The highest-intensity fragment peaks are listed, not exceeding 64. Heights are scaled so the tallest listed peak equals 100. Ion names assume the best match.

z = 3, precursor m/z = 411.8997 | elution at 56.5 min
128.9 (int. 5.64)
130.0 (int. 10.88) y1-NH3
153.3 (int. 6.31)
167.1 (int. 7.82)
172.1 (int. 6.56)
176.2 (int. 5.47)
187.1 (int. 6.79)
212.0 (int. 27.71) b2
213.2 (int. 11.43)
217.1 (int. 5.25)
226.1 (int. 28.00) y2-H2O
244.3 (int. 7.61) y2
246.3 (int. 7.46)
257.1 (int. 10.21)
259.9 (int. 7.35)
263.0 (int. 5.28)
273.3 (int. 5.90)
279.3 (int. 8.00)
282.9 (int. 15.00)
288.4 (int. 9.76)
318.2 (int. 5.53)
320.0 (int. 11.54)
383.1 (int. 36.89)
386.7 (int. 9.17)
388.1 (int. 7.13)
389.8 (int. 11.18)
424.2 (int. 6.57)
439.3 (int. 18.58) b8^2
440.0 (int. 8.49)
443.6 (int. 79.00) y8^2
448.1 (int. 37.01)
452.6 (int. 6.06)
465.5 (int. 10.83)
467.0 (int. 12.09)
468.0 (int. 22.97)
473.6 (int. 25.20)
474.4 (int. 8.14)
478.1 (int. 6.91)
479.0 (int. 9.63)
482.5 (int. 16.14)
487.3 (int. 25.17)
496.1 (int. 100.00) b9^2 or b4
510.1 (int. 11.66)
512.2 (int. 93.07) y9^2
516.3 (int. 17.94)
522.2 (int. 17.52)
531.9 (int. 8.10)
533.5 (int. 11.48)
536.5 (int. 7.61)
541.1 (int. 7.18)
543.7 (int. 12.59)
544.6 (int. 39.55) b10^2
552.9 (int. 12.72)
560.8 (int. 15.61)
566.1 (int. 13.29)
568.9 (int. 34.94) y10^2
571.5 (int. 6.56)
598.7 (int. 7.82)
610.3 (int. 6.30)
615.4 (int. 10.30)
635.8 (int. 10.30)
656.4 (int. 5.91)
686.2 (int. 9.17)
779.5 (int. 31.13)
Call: PNHFRPAGLPK - very strong, 99%
Backbone bonds with an ion: 6 of 10
Neutral mass: 1232.677 Da
Residues the ladder does not order: F4-G8

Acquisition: Taxonomy: Mus musculus. Sample details: material: culture supernatant (secretome). Proteins were cut into peptides with trypsin. Recorded on Q Exactive. Fragments were measured at unit resolution, so match them within 0.5 m/z.